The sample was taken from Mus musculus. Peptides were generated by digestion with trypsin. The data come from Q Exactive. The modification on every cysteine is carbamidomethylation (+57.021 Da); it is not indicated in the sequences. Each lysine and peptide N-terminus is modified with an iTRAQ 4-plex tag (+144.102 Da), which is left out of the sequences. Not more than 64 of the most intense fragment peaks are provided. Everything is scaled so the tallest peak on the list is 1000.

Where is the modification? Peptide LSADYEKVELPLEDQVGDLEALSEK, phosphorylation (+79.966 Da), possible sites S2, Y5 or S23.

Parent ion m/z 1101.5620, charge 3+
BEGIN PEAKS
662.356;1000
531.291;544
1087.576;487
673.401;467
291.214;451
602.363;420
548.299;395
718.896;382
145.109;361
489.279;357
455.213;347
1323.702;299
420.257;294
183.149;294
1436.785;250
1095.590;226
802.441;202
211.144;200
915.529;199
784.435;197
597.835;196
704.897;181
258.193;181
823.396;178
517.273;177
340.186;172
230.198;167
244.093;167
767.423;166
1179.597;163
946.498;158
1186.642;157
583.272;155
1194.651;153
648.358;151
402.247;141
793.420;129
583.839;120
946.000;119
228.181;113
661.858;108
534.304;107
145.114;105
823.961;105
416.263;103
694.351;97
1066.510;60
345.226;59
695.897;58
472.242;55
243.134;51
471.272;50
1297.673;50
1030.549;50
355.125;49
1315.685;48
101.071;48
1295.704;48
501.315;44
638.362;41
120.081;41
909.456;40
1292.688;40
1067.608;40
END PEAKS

For b7^2+ at 548.299, b9^2+ at 662.356 and b10^2+ at 718.896, S23 gives a match and placement on Y5 gives none. Agreement with b4 at 531.291, b7^2+ at 548.299 and b9^2+ at 662.356 is found for S23 but not for S2. The answer is S23, corresponding to LSADYEKVELPLEDQVGDLEALS[Phospho]EK.

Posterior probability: 99%
Matched peaks: 291.21 y1 | 420.26 y2 | 258.19 b1 | 345.23 b2 | 416.26 b3 | 531.29 b4 | 694.35 b5 | 823.40 b6 | 1095.59 b7 | 548.30 b7^2+ | 1194.65 b8 | 597.84 b8^2+ | 1323.70 b9 | 662.36 b9^2+ | 1436.79 b10 | 718.90 b10^2+ | 767.42 b11^2+ | 823.96 b12^2+ | 946.00 b14^2+ | 402.25 y2-18 | 489.28 y3-98 | 602.36 y4-98 | 673.40 y5-98 | 802.44 y6-98 | 915.53 y7-98 | 1030.55 y8-98 | 1087.58 y9-98 | 1186.64 y10-98 | 230.20 a1 | 1295.70 a9 | 183.15 internal LP-28 | 211.14 internal LP | 243.13 internal EL | 244.09 internal DQ | 340.19 internal ELP | 455.21 internal PLED | 501.32 internal EKV | 583.27 internal PLEDQ | 101.07 immonium Q | 145.11 tag ion | 946.50 b14^2+ isotope